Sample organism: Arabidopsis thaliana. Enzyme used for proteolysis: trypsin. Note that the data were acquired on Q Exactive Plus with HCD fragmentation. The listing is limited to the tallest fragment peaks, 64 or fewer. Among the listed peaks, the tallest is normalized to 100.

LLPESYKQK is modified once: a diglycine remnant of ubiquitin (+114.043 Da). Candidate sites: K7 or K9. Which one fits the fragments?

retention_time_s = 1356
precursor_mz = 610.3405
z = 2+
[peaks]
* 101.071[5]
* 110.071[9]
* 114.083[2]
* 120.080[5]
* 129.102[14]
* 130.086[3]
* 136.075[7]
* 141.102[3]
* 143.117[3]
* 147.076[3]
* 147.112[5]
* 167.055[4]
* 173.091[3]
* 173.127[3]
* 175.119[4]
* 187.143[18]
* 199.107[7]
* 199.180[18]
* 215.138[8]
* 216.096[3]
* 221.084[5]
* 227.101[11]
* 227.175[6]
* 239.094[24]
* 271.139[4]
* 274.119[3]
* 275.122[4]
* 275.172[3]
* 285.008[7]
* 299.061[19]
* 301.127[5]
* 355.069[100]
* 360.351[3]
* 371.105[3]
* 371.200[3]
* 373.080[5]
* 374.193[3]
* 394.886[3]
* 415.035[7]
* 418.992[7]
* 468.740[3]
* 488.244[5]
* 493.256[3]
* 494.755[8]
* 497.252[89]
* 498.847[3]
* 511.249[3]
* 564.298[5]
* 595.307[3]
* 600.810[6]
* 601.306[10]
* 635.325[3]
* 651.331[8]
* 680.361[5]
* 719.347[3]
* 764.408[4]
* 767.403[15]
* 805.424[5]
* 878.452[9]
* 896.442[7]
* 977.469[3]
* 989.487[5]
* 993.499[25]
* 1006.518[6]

ion(s): y(1) at 147.112 and y(2) at 275.172 | fits: K7 | does not fit: K9. Modification site K7, peptide LLPESYK(gg)QK.

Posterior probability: 0.99
Marked peaks:
101.071  immonium Q
129.102  y(1)-18
130.086  y(1)-17
136.075  immonium Y
147.112  y(1)
199.180  a(2)
227.175  b(2)
275.172  y(2)
488.244  y(7)-18^2+
497.252  y(7)^2+
767.403  y(5)
896.442  y(6)
993.499  y(7)